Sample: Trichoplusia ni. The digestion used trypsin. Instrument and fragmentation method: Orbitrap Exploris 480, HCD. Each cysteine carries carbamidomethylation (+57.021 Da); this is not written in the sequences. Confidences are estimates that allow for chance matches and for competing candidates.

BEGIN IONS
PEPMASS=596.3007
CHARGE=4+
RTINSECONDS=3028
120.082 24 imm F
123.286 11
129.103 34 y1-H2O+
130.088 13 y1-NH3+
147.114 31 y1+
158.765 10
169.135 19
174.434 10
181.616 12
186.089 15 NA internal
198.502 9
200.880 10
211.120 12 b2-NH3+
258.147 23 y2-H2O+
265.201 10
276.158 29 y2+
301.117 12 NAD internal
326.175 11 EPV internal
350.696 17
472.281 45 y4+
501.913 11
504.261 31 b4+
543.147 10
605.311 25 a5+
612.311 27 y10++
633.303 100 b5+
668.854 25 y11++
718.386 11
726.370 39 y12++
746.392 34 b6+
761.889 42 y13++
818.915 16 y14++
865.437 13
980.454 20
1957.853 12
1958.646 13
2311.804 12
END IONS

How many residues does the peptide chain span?
It contains 20 residues.

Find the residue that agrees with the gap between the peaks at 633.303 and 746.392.
Taking the difference yields 113.089, in agreement with leucine or isoleucine (L/I), residue mass 113.084.

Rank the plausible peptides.
ARFEELNADLFRSTMEPVEK - high